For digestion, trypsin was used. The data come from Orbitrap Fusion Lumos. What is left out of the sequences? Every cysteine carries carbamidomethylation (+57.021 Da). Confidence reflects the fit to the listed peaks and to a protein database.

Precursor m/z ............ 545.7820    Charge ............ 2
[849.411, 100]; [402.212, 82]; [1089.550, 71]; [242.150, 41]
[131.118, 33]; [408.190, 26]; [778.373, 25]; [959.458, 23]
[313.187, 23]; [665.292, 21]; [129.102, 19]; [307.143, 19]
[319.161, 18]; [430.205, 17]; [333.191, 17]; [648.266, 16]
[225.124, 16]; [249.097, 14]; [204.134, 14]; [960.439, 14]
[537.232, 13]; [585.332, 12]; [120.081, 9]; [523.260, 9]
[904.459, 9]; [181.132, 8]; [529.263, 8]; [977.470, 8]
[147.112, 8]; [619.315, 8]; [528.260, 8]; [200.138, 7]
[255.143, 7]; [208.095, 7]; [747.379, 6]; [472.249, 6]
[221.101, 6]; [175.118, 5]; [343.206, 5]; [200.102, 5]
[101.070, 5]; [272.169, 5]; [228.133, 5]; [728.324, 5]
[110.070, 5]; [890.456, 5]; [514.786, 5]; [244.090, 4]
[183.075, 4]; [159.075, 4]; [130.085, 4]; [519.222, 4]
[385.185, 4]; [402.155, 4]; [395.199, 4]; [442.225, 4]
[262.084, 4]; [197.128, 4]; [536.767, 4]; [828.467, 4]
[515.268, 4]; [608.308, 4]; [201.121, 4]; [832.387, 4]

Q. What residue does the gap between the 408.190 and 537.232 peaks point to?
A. Peak-to-peak difference 129.042; matches glutamate (E), residue mass 129.043.

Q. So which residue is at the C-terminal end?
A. Lysine, symbol K.

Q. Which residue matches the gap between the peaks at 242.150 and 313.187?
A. The gap is 71.037, which matches alanine (A), residue mass 71.037.

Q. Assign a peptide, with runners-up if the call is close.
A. LQALQETCK
Confidence in the match: very strong
Competing matches: n/a

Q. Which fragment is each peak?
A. y1 147.112, y2 307.143, y3 408.190, y4 537.232, y5 665.292, y6 778.373, y7 849.411, y8 977.470, b2 242.150, b3 313.187, y1-H2O 129.102, y1-NH3 130.085, y4-H2O 519.222, y5-NH3 648.266, y7-NH3 832.387, y8-H2O 959.458, y8-NH3 960.439, b2-NH3 225.124, internal QA 200.102, internal TC 262.084, internal ALQE 442.225, Imm-Q 101.070

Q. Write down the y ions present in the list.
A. y1, y2, y3, y4, y5, y6, y7 and y8.

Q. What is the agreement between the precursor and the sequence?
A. +0.6 ppm, based on a calculated m/z of 545.7817.